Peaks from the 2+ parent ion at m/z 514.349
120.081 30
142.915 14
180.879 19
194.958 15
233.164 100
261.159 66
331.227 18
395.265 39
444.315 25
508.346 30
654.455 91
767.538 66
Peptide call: FIIPLLALK, high
PTMs: none
Elemental formula: C53H90N10O10
Monoisotopic mass: 1026.6841 Da
Explained intensity: 87%
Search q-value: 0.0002
Protein match: 3-phosphoshikimate 1-carboxyvinyltransferase (aroA, A0A4P9CBH4)
Location: 101-109
Order not fixed by the main ion series: F1-I2, P4-L5, L6-K9
Peak identities:
444.315  y4
654.455  y6
767.538  y7
261.159  b2
233.164  a2
395.265  int(PLLA)
508.346  int(PLLAL)
120.081  imm. F

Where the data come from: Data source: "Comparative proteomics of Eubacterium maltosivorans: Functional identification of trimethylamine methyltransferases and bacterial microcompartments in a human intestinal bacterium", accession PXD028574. Derived from Eubacterium maltosivorans. Sample details: material: cells; medium: basal medium with 2.5 g/L peptone and 2.5 g/L yeast extract; time: late exponential phase. Proteins were subjected to digestion with trypsin. The spectra come from Orbitrap Exploris 480, and fragmentation was by HCD.